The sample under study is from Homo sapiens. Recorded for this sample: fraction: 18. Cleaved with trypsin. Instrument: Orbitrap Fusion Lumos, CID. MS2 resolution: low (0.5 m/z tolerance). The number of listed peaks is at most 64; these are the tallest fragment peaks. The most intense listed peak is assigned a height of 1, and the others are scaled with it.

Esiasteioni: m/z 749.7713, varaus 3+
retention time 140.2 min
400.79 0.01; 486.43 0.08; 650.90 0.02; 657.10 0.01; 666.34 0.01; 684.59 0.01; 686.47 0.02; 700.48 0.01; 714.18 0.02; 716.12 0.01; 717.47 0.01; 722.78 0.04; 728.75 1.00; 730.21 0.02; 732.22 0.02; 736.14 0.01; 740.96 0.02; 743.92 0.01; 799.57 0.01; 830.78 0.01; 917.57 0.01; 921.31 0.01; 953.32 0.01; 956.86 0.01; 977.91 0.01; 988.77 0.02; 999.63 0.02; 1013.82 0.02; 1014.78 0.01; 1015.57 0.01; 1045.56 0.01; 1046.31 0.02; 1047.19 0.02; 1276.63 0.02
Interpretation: (+229.16)-IM(+15.99)NLTVMLDTALGK(+229.16)PR
Estimated probability: 0.85
PTMs: a TMT 6/10/11-plex tag on the N-terminus, oxidation on M2 and a TMT 6/10/11-plex tag on K14; Chemical formula: C93[13C]8H177N23[15N]2O27S2; Calculated monoisotopic mass: 2246.2896 Da; Precursor mass error: +1.1 ppm; Intensity explained: 7%; Bond coverage: 2 of 15; From protein: NudC domain-containing protein 1 (NUDCD1, Q96RS6); Organism: Homo sapiens; Observed mass: 2246.292 Da
Peak annotations: 486.43 y7²⁺, 686.47 y4